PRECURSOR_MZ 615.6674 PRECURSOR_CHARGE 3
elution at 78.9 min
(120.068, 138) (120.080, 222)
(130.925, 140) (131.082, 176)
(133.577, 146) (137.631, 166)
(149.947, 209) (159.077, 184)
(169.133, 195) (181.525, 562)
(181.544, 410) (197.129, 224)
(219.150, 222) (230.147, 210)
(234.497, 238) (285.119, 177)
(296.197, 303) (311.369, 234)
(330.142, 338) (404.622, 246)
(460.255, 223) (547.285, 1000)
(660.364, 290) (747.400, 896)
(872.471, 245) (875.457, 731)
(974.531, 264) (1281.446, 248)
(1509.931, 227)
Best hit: SAGNPVVFVVQSLSSTPR
Probability: 90%
Next best: n/a
Calculated mass: 1843.9792 Da
Error: +0.6 ppm
Explained intensity: 57%
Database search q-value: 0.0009
Species: Mus musculus
Measured neutral mass: 1843.980 Da
Ions assigned:
y5 547.285
y7 747.400
y8 875.457
b4 330.142
internal PVV 296.197
y6 660.364
y9 974.531
internal PV 197.129
y4 460.255
immonium F 120.080
internal PV-28 169.133
b2 159.077
a2 131.082

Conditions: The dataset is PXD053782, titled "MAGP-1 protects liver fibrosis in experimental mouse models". The sample was prepared from Mus musculus. Sample conditions: material: liver extracellular matrix scaffold; genotype: wild type (Mfap2+/+ littermate); treatment: carbon tetrachloride (CCl4) injection; time: 8 weeks of CCl4; extract: decellularized insoluble matrix, in-solution digest. Digestion protease: trypsin. Fragmentation was carried out by HCD, with LTQ Orbitrap Elite as the instrument.